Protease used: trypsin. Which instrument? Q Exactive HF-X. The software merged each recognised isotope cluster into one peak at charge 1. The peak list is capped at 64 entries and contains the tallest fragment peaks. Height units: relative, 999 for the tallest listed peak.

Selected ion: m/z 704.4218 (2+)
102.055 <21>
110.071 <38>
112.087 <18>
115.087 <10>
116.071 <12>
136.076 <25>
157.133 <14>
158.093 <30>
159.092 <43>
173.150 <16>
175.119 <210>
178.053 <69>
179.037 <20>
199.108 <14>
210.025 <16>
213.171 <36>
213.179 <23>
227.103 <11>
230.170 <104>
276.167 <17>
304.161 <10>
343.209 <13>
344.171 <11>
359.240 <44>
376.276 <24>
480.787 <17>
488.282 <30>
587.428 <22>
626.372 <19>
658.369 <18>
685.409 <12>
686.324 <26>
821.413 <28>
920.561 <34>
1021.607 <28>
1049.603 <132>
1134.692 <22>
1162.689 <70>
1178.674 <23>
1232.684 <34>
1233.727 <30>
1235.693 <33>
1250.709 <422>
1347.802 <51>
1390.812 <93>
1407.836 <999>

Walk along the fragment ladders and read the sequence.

Precursor m/z 704.4218 at 2+ works out to 1406.829 Da neutral mass.

The y series is read from the C-terminus and starts from water plus a proton (19.018):
y1 175.119: +156.101 = R
y3 359.240: +184.121 = a gap (could be A + L/I, in either order)
y4 488.282: +129.042 = E
y(n) 821.413: +333.131 = a gap (could be F + W, or M(+15.99) + W, in either order)
The last y ion falls 586.42 short of MH+, which corresponds to K(+229.16) with the terminal +229.16

Reading from the N-terminal end, the b series starts at a proton (1.007):
b1 587.428: +586.421 = K(+229.16) with the terminal +229.16
b(n) 920.561: +333.133 = a gap (could be F + W, or M(+15.99) + W, in either order)
b(n) 1049.603: +129.042 = E
b(n) 1162.689: +113.086 = L/I
b(n) 1233.727: +71.038 = A
From the final b ion to the whole peptide (MH+ minus water): 156.10 = R

Together the steps give [TMT6plex]-K[TMT6plex]<333.133>ELAR, with each open stretch written as its mass. Mass does not tell L from I, so L stands for either.

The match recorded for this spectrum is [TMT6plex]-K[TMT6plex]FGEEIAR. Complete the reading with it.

333.133: FGE, 333.132 by calculation
Peptide mass: 1406.829 Da (calculated).

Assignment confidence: 0.99
Peak annotations: y1 at 175.12, y3 at 359.24, y4 at 488.28, y7 at 821.41, b1 at 587.43, b4 at 920.56, b5 at 1049.60, b6 at 1162.69, b7 at 1233.73, y1-NH3 at 158.09, a5 at 1021.61, a6 at 1134.69, precursor at 1407.84, imm(E) at 102.06, imm(R-NH3) at 112.09, tag ion at 230.17